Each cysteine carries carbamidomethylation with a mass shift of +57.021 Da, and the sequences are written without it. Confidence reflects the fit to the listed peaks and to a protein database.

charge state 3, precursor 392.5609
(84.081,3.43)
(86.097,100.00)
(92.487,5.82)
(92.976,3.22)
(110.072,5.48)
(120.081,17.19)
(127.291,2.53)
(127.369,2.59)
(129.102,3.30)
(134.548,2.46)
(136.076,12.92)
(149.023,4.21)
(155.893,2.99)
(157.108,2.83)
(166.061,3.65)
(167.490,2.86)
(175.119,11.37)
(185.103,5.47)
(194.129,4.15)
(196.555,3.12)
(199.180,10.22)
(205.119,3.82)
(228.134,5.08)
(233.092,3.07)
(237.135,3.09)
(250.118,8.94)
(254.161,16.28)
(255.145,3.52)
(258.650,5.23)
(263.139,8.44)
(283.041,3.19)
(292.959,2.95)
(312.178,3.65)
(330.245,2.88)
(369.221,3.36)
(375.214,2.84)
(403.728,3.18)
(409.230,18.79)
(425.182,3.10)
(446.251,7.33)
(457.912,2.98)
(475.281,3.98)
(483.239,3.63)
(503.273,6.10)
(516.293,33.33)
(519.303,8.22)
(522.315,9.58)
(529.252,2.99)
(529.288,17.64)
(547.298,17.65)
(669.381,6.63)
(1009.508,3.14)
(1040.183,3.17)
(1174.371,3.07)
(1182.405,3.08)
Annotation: y2 263.139, y4 516.293, y4²⁺ 258.650, b3 375.214, b4 446.251, b5 547.298, b5-H2O 529.288, a5 519.303, internal PR 254.161, immonium L/I 86.097, immonium F 120.081
Likeliest peptide: RFAATIPRPF, probability 0.99
PTMs: none | Molecular formula: C56H86N16O12 | Calculated mass: 1174.6611 Da | Mass error: -0.2 ppm | Matched intensity: 53% | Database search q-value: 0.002 | Species: Sparus aurata | Order not fixed by the main ion series: R1-A3, P7-R8, P9-F10

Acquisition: The sample was taken from Sparus aurata. Conditions of this sample: material: liver; trial: net handling; time: 45 days. The protease here was trypsin. The data come from Q Exactive.